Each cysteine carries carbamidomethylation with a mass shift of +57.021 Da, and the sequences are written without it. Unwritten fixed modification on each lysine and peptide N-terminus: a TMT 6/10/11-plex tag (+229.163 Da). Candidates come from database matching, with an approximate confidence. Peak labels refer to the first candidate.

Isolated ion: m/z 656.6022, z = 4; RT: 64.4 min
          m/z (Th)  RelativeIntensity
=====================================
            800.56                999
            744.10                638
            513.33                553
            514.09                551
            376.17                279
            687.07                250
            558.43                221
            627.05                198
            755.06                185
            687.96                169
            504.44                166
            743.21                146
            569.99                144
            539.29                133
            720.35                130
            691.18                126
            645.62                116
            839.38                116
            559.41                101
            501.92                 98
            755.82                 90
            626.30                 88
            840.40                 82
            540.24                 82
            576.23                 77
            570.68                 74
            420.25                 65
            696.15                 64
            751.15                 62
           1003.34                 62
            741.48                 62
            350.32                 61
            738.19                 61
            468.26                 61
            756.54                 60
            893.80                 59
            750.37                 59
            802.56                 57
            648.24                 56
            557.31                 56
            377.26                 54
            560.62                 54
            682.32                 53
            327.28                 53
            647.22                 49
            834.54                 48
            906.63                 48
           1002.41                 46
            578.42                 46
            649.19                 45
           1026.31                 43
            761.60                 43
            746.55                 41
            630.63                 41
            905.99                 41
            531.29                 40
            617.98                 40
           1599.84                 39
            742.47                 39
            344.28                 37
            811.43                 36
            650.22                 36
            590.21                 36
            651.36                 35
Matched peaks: 513.33 (y7²⁺), 376.17 (y1), 687.07 (b10²⁺), 558.43 (b8²⁺), 627.05 (b4), 755.06 (y11²⁺), 743.21 (b11²⁺), 569.99 (y8²⁺), 539.29 (y2), 691.18 (y10²⁺), 839.38 (b6), 501.92 (b7²⁺), 626.30 (y9²⁺), 350.32 (y3²⁺), 377.26 (y1+i), 1002.41 (b7), 344.28 (b1)
Rank 1: NEGPLVYIQEIIPGGDCYK - 99%
Mods: only the fixed ones
Formula: C113[13C]8H189N25[15N]2O35S
Theoretical neutral mass: 2622.3769 Da
Precursor mass error: +1.1 ppm
Share of listed intensity explained: 36%
Bond coverage: 12 of 18
Protein match: Syntaxin-binding protein 4 (STXBP4, Q6ZWJ1)
Species: Homo sapiens
Measured neutral mass: 2622.380 Da
Order taken from the database: E2-P4, L5-V6, P13-D16

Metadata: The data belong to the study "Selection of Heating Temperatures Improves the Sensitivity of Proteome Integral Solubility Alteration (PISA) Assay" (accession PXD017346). Source species: Homo sapiens. Conditions of this sample: material: cell line lysate. Enzyme: trypsin. These are CID spectra acquired on Orbitrap Fusion. Fragment masses are of low resolution, good to about 0.5 m/z.